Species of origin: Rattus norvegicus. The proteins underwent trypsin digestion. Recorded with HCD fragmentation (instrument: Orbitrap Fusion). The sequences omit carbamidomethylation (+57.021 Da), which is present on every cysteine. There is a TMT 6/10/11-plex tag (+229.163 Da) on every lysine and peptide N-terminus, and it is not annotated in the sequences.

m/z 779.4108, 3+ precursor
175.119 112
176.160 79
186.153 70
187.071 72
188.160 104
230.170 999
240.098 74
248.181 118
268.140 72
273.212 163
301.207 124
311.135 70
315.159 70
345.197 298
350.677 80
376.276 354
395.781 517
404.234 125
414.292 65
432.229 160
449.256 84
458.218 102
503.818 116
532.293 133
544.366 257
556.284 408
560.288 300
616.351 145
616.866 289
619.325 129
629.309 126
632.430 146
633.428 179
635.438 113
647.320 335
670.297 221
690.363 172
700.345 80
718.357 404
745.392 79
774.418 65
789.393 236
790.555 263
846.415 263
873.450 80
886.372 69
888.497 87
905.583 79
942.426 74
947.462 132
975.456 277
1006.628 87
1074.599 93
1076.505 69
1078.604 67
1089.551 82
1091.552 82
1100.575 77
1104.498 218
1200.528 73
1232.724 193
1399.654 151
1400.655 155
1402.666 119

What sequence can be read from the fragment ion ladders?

The precursor sits at m/z 779.4108 with charge 3+, so the neutral mass is 2335.211 Da.

Start at 19.018 (water plus a proton) and follow the y series from the C-terminus:
y1 376.276: +357.258 = K(+229.16)
y3 790.555: +414.279 = tentatively G + K(+229.16), order unknown
y4 905.583: +115.028 = D
y5 1006.628: +101.045 = T
y7 1232.724: +226.096 = tentatively E + P, order unknown
The whole peptide (MH+) lies 1103.49 above the last y ion, matching unidentified residues

b ions: N-terminus first, starting mass one proton (1.007):
b1 345.197: +344.190 = D with the terminal +229.16
b2 432.229: +87.032 = S
b3 560.288: +128.059 = Q
b4 647.320: +87.032 = S
b5 718.357: +71.037 = A
b6 789.393: +71.036 = A
b7 846.415: +57.022 = G
b8 975.456: +129.041 = E
b9 1104.498: +129.042 = E

Result: DSQSAAGEE<226.096>TD<414.279>K, incomplete where a mass is shown.

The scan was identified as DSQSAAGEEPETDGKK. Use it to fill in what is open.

Gap 226.096 -> PE (226.095)
Gap 414.279 -> GK(tmt) (414.279)
Peptide mass: 2335.211 Da (calculated).

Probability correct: 99%
Fragment matches: 230.170 is whole tag, 395.781 is y3^2+, 718.357 is b5, 376.276 is y1, 647.320 is b4, 560.288 is b3, 345.197 is b1, 616.866 is y7^2+, 975.456 is b8, 790.555 is y3, 846.415 is b7, 789.393 is b6, 1104.498 is b9, 1232.724 is y7, 690.363 is a5, 432.229 is b2, 532.293 is a3, 947.462 is a8, 619.325 is a4, 629.309 is b4-18, 404.234 is a2, 503.818 is y5^2+, 1006.628 is y5, 700.345 is b5-18, 905.583 is y4, 187.071 is int GE, 1076.505 is a9, 774.418 is y10^2+